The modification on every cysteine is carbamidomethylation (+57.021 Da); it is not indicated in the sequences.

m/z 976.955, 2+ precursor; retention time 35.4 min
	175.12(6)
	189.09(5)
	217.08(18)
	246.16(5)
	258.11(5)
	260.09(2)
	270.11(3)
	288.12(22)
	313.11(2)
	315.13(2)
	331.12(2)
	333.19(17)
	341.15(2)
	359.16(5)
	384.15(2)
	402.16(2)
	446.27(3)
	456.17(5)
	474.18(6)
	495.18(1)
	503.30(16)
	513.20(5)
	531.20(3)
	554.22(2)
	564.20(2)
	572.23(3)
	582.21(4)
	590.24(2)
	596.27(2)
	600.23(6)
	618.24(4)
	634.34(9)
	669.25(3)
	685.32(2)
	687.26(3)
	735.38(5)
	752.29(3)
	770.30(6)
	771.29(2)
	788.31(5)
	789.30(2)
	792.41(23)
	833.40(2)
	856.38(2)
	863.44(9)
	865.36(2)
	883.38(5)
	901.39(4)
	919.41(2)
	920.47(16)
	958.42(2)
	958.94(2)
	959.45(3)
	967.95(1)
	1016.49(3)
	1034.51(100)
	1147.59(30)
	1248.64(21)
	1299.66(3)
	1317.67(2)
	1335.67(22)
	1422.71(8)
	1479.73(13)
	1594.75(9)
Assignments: 175.12 (y_1), 246.16 (y_2), 333.19 (y_3), 446.27 (y_4), 503.30 (y_5), 634.34 (y_6), 735.38 (y_7), 792.41 (y_8), 863.44 (y_9), 920.47 (y_10), 1034.51 (y_12), 1147.59 (y_13), 1248.64 (y_14), 1335.67 (y_15), 1422.71 (y_16), 1479.73 (y_17), 1594.75 (y_18), 833.40 (y_19++), 217.08 (b_2), 288.12 (b_3), 359.16 (b_4), 474.18 (b_5), 531.20 (b_6), 618.24 (b_7), 919.41 (b_10), 1016.49 (y_12-H2O), 1317.67 (y_15-H2O), 270.11 (b_3-H2O), 341.15 (b_4-H2O), 456.17 (b_5-H2O), 513.20 (b_6-H2O), 600.23 (b_7-H2O), 687.26 (b_8-H2O), 788.31 (b_9-H2O), 901.39 (b_10-H2O), 958.42 (b_11-H2O), 189.09 (a_2), 590.24 (a_7), 967.95 (precursor-H2O++), 258.11 (internal AAD), 260.09 (internal DGS), 315.13 (internal AADG), 331.12 (internal ADGS)
Sequence: SEAADGSSTLGGGAGTMGLSAR
ID confidence: very strong, 99%
Modified residues: none
Elemental formula: C76H129N25O33S
Monoisotopic mass: 1951.8905 Da
Matched intensity: 89%
Measured neutral mass: 1951.895 Da

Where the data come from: The sample derives from Homo sapiens. The peptide ions were fragmented by HCD.